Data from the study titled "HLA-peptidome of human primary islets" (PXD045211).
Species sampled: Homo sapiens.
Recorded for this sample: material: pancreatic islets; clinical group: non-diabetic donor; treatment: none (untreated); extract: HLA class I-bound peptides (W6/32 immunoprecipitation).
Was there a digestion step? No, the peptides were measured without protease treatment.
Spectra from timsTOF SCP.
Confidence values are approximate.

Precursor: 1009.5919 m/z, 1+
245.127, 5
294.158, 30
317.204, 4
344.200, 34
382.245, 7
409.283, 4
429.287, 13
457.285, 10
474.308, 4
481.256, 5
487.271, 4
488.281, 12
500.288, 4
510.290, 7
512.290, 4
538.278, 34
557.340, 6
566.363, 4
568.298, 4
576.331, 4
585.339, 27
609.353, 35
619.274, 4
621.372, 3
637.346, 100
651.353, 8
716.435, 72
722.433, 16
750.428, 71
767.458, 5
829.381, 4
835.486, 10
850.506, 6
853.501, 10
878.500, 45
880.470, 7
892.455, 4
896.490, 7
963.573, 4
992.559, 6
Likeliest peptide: VGHPFVIQL (prob. 0.99)
Bond coverage: 6 of 8 | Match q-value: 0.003 | Protein match: Exportin-1 (XPO1, O14980) | Position in protein: 702-710 | Species: Homo sapiens
Labelled peaks: 245.127 internal-PF; 294.158 b3; 344.200 internal-PFV; 457.285 internal-PFVI; 481.256 internal-HPFV; 488.281 internal-FVIQ; 510.290 a5; 538.278 b5; 585.339 internal-PFVIQ; 609.353 a6; 637.346 b6; 716.435 y6; 722.433 a7; 750.428 b7; 850.506 a8; 853.501 y7; 878.500 b8; 992.559 parent-NH3